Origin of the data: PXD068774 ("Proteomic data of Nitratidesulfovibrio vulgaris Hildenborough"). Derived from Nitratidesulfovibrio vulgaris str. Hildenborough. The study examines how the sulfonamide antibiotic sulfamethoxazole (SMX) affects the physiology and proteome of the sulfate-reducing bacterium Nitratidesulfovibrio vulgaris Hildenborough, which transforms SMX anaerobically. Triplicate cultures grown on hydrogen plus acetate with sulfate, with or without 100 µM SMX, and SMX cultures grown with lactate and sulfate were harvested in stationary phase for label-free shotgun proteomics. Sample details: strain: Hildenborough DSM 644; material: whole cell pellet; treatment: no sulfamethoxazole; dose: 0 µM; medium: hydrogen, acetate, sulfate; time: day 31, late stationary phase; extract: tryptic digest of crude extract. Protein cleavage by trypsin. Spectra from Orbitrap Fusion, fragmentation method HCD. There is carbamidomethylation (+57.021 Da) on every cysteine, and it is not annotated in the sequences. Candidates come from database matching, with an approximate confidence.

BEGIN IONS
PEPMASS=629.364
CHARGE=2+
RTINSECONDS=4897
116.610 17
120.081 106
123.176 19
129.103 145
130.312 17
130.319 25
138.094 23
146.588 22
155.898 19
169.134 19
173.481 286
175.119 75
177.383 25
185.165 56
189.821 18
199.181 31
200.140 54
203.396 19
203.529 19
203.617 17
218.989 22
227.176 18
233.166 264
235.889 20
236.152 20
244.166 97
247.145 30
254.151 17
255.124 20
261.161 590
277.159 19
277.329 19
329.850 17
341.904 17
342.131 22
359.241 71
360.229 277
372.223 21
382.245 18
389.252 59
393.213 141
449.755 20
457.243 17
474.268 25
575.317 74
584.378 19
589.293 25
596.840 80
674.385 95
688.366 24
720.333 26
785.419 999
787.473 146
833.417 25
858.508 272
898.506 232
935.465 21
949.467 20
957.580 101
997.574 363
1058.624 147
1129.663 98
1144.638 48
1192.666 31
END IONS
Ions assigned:
175.119 y1
359.241 y3
474.268 y4
589.293 y5
688.366 y6
785.419 y7
393.213 y7 2+
898.506 y8
449.755 y8 2+
997.574 y9
1144.638 y10
261.161 b2
360.229 b3
457.243 y4-NH3
233.166 a2
247.145 internal-FV
120.081 imm(F)
First choice: IFVLPVDDAIR
Estimated probability: 99%
Modified residues: none
Molecular formula: C59H96N14O16
Explained intensity: 58%
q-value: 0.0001
Order not shown by the fragments: A9-I10
Likely co-fragmented peptide: KATVALVADTLR, 2+, precursor 629.38. Ions: b2 200.140, y3 389.252, y5 575.317, b6 584.378, y6 674.385, y7 787.473, y8 858.508, y9 957.580, y10 1058.624, y11 1129.663